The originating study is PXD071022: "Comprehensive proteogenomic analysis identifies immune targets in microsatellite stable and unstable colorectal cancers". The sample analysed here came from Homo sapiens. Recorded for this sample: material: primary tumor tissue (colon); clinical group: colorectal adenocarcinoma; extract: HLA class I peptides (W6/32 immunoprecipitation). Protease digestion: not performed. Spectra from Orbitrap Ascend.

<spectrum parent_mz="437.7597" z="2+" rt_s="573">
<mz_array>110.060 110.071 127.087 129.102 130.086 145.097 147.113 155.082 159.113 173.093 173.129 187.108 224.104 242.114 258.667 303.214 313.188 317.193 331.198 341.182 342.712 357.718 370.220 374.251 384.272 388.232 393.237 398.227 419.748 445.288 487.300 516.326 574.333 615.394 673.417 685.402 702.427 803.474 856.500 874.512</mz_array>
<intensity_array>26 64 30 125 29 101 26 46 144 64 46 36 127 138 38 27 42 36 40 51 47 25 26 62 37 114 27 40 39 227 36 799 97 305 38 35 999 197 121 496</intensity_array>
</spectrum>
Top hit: ATSVAAARK (prob. 99%)
PTMs: none | Molecular formula: C36H67N13O12 | Monoisotopic mass: 873.5032 Da | Share of listed intensity explained: 82% | Bonds covered: 8 of 8 | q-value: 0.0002 | Species: Homo sapiens | Observed mass: 873.505 Da
Marked peaks: 129.102 is y(1)-H2O, 130.086 is y(1)-NH3, 145.097 is a(2), 147.113 is y(1), 155.082 is b(2)-H2O, 159.113 is int(SV-CO), 173.093 is b(2), 187.108 is int(SV), 242.114 is b(3)-H2O, 258.667 is y(5)++, 303.214 is y(2), 313.188 is int(VAAA), 341.182 is b(4)-H2O, 342.712 is y(7)-H2O++, 370.220 is int(AAAR), 374.251 is y(3), 393.237 is y(8)-H2O++, 445.288 is y(4), 516.326 is y(5), 615.394 is y(6), 685.402 is y(7)-NH3, 702.427 is y(7), 803.474 is y(8), 874.512 is precursor